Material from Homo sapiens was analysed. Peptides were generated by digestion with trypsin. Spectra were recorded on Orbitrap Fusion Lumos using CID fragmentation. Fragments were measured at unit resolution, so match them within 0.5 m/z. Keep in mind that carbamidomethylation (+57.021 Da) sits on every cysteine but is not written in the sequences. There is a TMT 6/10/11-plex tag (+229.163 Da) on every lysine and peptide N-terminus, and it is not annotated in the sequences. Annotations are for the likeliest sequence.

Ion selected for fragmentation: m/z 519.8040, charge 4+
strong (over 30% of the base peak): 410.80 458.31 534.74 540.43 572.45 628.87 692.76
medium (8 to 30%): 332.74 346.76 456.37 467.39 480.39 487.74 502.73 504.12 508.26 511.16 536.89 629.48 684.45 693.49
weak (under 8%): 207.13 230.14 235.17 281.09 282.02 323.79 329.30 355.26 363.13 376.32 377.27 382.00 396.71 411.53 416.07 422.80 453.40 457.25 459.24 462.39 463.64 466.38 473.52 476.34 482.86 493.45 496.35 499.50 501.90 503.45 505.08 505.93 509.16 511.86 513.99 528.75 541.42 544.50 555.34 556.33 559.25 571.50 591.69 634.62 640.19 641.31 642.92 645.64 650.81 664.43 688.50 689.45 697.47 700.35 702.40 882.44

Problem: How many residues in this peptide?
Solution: A total of 14 residues.

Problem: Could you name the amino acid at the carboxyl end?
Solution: It is lysine (K).

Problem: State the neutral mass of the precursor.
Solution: 2075.187 Da, which is the difference m/z − 1.00728 multiplied by 4.

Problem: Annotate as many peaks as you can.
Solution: y_1 at 376.32, y_2 at 504.12, y_4 at 688.50, y_5 2+ at 422.80, y_6 2+ at 480.39, y_7 2+ at 536.89, y_8 2+ at 572.45, y_9 2+ at 628.87, y_10 2+ at 692.76, y_11 3+ at 508.26, y_12 3+ at 540.43, b_1 at 329.30, b_2 at 458.31, b_3 at 555.34, b_4 2+ at 346.76, b_5 2+ at 410.80, b_6 2+ at 467.39, b_7 2+ at 502.73, b_2 iso1 at 459.24, y_2 iso1 at 505.08, b_3 iso1 at 556.33

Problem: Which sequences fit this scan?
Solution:
#1 VEPHQLAIDRPSQK (0.99)